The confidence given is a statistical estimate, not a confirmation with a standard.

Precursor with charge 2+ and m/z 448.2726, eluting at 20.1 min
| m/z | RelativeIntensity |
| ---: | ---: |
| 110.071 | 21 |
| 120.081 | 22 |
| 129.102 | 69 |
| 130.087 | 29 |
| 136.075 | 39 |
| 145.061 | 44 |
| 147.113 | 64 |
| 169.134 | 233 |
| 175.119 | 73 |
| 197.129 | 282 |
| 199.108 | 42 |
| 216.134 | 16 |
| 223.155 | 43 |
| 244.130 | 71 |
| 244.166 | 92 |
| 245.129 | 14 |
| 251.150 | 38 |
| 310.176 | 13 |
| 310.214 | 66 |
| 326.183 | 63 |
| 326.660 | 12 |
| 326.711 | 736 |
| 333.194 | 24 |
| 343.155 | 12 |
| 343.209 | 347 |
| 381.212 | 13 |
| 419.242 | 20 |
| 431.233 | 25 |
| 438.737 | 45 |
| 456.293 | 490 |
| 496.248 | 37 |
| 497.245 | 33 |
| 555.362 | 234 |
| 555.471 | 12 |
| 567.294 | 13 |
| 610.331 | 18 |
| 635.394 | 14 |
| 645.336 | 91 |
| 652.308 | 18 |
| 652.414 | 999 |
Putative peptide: SGVPVIPAR [99%]
PTMs: none
Chemical formula: C40H70N12O11
Backbone bonds with an ion: 6 of 8
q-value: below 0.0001
Protein match: Fumarate reductase/succinate dehydrogenase flavoprotein domain protein (Celly_2588, F0RIR1)
Protein positions: 191-199
Neutral mass: 894.531 Da
Order not shown by the fragments: S1-G2, P7-A8
Annotated peaks: 145.061: b2, 169.134: int(VP-CO), 175.119: y1, 197.129: int(VP), 216.134: a3, 244.130: b3, 310.214: int(PVI), 326.183: y3-NH3, 326.711: y6^2, 343.209: y3, 456.293: y4, 555.362: y5, 635.394: y6-NH3, 652.414: y6

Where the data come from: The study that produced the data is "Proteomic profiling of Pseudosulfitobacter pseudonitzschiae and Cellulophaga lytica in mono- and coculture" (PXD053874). Organisms in this study: Cellulophaga lytica and Pseudosulfitobacter pseudonitzschiae. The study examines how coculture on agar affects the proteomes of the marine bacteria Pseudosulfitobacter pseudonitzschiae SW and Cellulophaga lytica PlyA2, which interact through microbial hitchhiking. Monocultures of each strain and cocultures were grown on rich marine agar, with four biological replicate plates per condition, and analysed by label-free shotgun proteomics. Conditions of this sample: material: cells from agar colonies; medium: RMAR agar (1.2% agar). Protease: trypsin. The peptide ions were fragmented by HCD; the mass spectrometer was Orbitrap Exploris 480.